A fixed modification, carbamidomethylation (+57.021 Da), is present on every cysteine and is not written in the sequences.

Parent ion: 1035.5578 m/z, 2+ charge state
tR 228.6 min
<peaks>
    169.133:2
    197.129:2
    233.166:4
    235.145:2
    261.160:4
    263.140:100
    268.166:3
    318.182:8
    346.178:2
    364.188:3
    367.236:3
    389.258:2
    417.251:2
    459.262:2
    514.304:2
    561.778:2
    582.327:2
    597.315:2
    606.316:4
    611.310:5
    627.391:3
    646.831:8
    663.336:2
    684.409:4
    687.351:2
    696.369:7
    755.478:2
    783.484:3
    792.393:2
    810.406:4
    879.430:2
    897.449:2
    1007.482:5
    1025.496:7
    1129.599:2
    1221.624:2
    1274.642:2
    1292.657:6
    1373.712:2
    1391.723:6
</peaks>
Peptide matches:
  YVTLEGFSQPVAVFLGVPF | 0.90
Molecular formula: C102H148N20O26 | Monoisotopic mass: 2069.0874 Da | Precursor mass error: +6.6 ppm | Backbone bonds with an ion: 9 of 18 | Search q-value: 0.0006 | Protein: Liver carboxylesterase 1 (Ces1, Q8VCC2) | Residues: 37-55 | Neutral mass: 2069.101 Da
Fragment annotation: internal PV-CO 169.133, internal PV 197.129, internal FL-CO 233.166, a2 235.145, internal FL 261.160, b2 263.140, internal PVA 268.166, internal AVF 318.182, b3-H2O 346.178, b3 364.188, internal PVAV 367.236, internal VAVF 417.251, b4-H2O 459.262, internal PVAVF 514.304, b5 606.316, internal PVAVFL 627.391, b6 663.336, b7-H2O 792.393, b7 810.406, b8-H2O 879.430, b9-H2O 1007.482, b9 1025.496, b11 1221.624, b12-H2O 1274.642, b12 1292.657, b13-H2O 1373.712, b13 1391.723

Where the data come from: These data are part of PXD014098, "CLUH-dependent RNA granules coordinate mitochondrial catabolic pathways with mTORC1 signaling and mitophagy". Source organism: Mus musculus. Sample conditions: material: primary hepatocytes; genotype: liver-specific Cluh knockout. The sample was digested using trypsin. For these measurements the instrument was Q Exactive and fragmentation was done by HCD.